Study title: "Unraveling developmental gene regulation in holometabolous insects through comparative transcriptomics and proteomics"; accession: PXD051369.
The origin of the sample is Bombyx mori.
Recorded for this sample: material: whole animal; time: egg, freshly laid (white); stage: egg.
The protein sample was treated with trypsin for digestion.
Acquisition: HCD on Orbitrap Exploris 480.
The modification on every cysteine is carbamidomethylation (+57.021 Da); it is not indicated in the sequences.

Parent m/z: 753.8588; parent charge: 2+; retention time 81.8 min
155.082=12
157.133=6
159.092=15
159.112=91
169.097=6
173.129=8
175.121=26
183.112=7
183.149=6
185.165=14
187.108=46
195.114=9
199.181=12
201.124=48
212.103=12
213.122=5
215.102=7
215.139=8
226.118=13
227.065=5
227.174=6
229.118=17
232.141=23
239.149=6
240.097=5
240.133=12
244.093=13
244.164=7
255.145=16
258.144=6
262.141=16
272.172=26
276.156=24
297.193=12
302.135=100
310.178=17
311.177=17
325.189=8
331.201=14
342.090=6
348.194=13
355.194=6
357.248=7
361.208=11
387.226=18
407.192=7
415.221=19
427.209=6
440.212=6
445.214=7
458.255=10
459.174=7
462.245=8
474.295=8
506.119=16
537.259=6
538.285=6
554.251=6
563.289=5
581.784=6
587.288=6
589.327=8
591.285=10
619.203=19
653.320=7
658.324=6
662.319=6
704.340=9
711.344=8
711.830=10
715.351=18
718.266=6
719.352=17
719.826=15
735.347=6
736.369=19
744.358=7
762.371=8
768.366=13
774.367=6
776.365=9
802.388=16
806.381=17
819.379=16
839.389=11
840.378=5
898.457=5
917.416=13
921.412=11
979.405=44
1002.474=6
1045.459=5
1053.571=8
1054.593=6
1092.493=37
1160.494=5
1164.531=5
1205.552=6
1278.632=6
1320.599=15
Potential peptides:
1. SVDIICDDDLVDK, 0.90
Mods: only the fixed ones
Theoretical neutral mass: 1505.6919 Da
Precursor mass error: +7.4 ppm
Intensity explained: 35%
Bonds covered: 10 of 12
Protein match: DNA replication licensing factor MCM3 (101738840, A0A8R2AGM5)
Location: 214-226
Order taken from the database: S1-V2, D12-K13
Ions assigned:
- 159.112: a2+
- 169.097: b2-H2O+
- 187.108: b2+
- 262.141: y2+
- 302.135: b3+
- 361.208: y3+
- 387.226: a4+
- 415.221: b4+
- 459.174: internal DDDL
- 474.295: y4+
- 506.119: internal CDDD
- 589.327: y5+
- 704.340: y6+
- 819.379: y7+
- 979.405: y8+
- 1092.493: y9+
- 1320.599: y11+
Probably mixed in: QKAEVYSHVHMELISVDQDSGAEWPR/4 at m/z 753.61, with y1+ 175.121, y2+ 272.172, y3+ 458.255, y6+ 715.351, y7+ 802.388, y8+ 917.416, y10+ 1160.494